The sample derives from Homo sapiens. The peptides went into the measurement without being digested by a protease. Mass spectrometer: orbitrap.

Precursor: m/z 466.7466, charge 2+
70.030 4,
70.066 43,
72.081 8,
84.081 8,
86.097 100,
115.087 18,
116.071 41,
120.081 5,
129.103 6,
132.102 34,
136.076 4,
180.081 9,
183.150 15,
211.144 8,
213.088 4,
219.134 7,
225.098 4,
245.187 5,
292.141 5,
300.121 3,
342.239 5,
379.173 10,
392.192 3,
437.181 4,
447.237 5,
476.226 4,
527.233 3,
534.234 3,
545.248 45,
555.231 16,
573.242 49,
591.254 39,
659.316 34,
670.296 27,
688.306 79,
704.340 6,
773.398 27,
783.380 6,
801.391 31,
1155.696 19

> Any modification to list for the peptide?
No reportable modification.

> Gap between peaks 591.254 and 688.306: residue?
Observed 97.052, residue mass 97.053, matched to proline (P).

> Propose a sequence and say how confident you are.
GPHSPDPLL
Assignment confidence: almost certain, 99%

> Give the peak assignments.
* 132.102 = y1
* 245.187 = y2
* 342.239 = y3
* 292.141 = b3
* 379.173 = b4
* 476.226 = b5
* 591.254 = b6
* 688.306 = b7
* 801.391 = b8
* 573.242 = b6-H2O
* 670.296 = b7-H2O
* 783.380 = b8-H2O
* 392.192 = b8-H2O^2
* 773.398 = a8
* 183.150 = int(PL-CO)
* 211.144 = int(PL)
* 213.088 = int(PD)
* 225.098 = int(HS)
* 300.121 = int(SPD)
* 437.181 = int(HSPD)
* 534.234 = int(PHSPD)
* 70.066 = imm P
* 86.097 = imm L/I

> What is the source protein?
Cdc42 effector protein 4 (CDC42EP4, Q9H3Q1), residues 171 to 179.

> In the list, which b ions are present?
b3, b4, b5, b6, b7 and b8.

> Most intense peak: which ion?
m/z 86.097 is imm L/I: the immonium ion of leucine or isoleucine.